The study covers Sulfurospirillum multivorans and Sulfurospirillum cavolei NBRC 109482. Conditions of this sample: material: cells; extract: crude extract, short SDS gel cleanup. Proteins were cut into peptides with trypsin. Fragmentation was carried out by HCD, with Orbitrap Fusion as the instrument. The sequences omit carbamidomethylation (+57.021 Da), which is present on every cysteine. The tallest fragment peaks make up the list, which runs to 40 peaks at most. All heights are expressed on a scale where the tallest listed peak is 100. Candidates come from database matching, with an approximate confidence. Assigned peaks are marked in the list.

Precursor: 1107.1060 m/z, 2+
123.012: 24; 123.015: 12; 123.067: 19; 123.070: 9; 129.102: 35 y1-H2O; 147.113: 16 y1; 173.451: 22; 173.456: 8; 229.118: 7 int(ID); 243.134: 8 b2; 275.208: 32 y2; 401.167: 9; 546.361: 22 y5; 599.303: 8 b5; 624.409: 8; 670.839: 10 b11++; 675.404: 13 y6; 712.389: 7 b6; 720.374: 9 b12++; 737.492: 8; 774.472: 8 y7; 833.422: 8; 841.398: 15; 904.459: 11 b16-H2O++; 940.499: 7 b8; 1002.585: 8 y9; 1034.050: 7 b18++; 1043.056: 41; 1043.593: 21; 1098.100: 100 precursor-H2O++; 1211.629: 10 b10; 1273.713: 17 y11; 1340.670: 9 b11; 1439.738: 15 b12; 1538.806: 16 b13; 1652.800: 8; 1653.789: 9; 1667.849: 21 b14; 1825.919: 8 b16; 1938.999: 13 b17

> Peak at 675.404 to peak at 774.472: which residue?
The spacing comes out at 99.068. That corresponds to valine (V), residue mass 99.068.

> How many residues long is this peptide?
A total of 19 residues.

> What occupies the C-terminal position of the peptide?
Lysine, symbol K.

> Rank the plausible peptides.
EIVQELIDRDEVVEGTIKK, probability 0.95

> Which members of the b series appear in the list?
b2, b5, b6, b8, b10, b11, b12, b13, b14, b16, b17 and b18.

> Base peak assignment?
mz=1098.100; ion=precursor-H2O++; description=the whole peptide after loss of water